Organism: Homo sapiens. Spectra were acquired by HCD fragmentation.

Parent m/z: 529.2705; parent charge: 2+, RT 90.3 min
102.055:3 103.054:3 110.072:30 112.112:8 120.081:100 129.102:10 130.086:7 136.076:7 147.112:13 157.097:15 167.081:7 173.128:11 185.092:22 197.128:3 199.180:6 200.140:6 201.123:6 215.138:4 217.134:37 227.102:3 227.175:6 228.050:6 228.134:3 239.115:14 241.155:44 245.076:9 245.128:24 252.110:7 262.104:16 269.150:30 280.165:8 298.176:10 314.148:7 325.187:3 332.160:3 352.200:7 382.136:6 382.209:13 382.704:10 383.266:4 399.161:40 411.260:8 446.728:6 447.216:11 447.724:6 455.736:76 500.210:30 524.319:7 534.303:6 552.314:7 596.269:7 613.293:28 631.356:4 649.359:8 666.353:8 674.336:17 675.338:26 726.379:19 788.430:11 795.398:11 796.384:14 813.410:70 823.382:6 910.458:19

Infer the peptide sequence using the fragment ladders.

From precursor m/z 529.2705 and charge 2+, the neutral mass comes to 1056.526 Da.

From a start of water plus a proton (19.018), the y ions read from the C-terminal end:
y2 262.104: +243.086 = perhaps D + Q, or E + N, or G + W (order unknown)
y3 399.161: +137.057 = H
y4 500.210: +101.049 = T
y5 613.293: +113.083 = L/I
y6 726.379: +113.086 = L/I
y7 813.410: +87.031 = S
y8 910.458: +97.048 = P
How far from the last y ion to MH+? 147.08 = F

b ladder, starting at 1.007 for a proton, read from the N-terminus:
b2 245.128: +244.121 = perhaps F + P, or L/I + M (order unknown)
b3 332.160: +87.032 = S

Result: FPSLLTH<243.086>, incomplete where a mass is shown. Leu and Ile weigh the same, so both are written L.

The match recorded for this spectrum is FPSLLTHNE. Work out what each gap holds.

243.086 = NE (calculated 243.086)
Its calculated mass is 1056.524 Da, and the precursor gives 1056.526.

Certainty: high, 99%
What each peak is: 120.08 immonium F | 813.41 y7 | 399.16 y3 | 217.13 a2 | 110.07 immonium H | 500.21 y4 | 613.29 y5 | 245.13 b2 | 185.09 internal-PS | 726.38 y6 | 910.46 y8 | 262.10 y2 | 157.10 internal-PS-CO | 239.12 internal-TH | 796.38 y7-NH3 | 173.13 internal-SL-CO | 795.40 y7-H2O | 447.22 y8-NH3++ | 298.18 internal-PSL | 245.08 y2-NH3 | 280.17 internal-PSL-H2O | 411.26 internal-PSLL | 167.08 internal-PS-H2O | 252.11 internal-HN | 596.27 y5-NH3 | 352.20 internal-LTH | 314.15 b3-H2O | 382.14 y3-NH3 | 201.12 internal-SL | 446.73 y8-H2O++ | 199.18 internal-LL-CO | 227.18 internal-LL | 215.14 internal-LT | 197.13 internal-LT-H2O | 102.06 immonium E | 332.16 b3